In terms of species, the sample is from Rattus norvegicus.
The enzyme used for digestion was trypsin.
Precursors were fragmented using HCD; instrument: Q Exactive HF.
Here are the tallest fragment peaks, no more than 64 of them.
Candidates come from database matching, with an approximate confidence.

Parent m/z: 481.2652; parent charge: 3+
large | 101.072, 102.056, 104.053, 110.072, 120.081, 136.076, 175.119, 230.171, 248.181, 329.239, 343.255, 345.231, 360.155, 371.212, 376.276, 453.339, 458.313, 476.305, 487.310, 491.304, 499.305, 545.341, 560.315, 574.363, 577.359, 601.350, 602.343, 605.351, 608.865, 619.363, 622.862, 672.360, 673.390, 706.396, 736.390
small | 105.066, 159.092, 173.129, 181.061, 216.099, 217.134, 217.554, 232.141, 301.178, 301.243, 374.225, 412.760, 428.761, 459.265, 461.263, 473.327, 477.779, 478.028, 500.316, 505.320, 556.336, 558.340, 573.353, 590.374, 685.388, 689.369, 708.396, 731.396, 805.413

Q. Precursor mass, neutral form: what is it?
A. Neutral mass: 1440.774 Da; formula: (m/z − 1.00728) × 3.

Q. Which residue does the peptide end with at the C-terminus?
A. Residue: lysine (K).

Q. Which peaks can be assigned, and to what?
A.
376.276  y1+ +K(tmt)
491.304  y2+ +D
619.363  y3+ +Q
706.396  y4+ +S
329.239  b1+ +(tmt)-V
476.305  b2+ +F
605.351  b3+ +E
736.390  b4+ +M
601.350  y3-H2O+
301.178  y3-H2O++
689.369  y4-NH3+
805.413  b5-H2O+
301.243  a1+
577.359  a3+
708.396  a4+
216.099  SQ internal
101.072  Imm-Q
102.056  Imm-E
104.053  Imm-M
120.081  Imm-F
230.171  whole tag

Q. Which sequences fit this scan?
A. (tmt)-VFEMSQDK(tmt)
Conf.: secure, 99%